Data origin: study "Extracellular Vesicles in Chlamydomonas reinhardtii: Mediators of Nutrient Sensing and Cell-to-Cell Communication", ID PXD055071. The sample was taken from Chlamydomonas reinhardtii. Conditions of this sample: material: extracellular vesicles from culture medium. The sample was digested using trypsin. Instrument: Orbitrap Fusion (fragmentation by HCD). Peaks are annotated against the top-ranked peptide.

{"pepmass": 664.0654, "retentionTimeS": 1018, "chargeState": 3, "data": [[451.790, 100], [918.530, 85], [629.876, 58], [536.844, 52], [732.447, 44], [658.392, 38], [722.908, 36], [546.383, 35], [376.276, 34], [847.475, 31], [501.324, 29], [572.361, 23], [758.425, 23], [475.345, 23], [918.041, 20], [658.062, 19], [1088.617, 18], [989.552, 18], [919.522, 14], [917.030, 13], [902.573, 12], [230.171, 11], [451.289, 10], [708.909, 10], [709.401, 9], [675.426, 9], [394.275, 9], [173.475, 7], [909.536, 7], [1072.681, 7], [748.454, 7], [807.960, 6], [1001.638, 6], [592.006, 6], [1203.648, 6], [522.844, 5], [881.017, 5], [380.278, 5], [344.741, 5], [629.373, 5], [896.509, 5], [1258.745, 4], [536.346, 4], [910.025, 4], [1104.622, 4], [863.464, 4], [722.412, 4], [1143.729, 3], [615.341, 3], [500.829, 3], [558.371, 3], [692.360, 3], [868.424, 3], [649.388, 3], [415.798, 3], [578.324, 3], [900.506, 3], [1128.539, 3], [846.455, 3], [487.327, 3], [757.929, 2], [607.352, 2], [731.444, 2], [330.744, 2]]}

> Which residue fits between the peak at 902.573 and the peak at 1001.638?
The step is 99.065; valine (V) has residue mass 99.068 and matches it.

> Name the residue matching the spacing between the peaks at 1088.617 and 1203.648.
Delta = 115.031; match: aspartate (D) (residue mass 115.027).

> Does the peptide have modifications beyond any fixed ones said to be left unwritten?
Yes, it carries a TMT 6/10/11-plex tag on the N-terminus, a TMT 6/10/11-plex tag on K1 and a TMT 6/10/11-plex tag on K13.

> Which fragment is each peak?
376.276 [y1 +K(+229.16)] | 475.345 [y2 +V] | 546.383 [y3 +A] | 675.426 [y4 +E] | 732.447 [y5 +G] | 847.475 [y6 +D] | 989.552 [y8 +AA] | 1088.617 [y9 +V] | 1203.648 [y10 +D] | 344.741 [b2^2+ +(+229.16)-K(+229.16)T] | 394.275 [b3^2+ +V] | 902.573 [b4 +D] | 451.790 [b4^2+] | 1001.638 [b5 +V] | 501.324 [b5^2+] | 1072.681 [b6 +A] | 536.844 [b6^2+] | 572.361 [b7^2+ +A] | 1258.745 [b8 +D] | 629.876 [b8^2+] | 658.392 [b9^2+ +G] | 722.908 [b10^2+ +E] | 758.425 [b11^2+ +A] | 807.960 [b12^2+ +V] | 900.506 [y7-18] | 658.062 [prec-18^3+] | 230.171 [intact tag]

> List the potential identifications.
(+229.16)-K(+229.16)TVDVAADGEAVK(+229.16) (0.99)

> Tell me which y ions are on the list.
y1, y2, y3, y4, y5, y6, y8, y9 and y10.

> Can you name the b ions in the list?
b2, b3, b4, b5, b6, b7, b8, b9, b10, b11 and b12.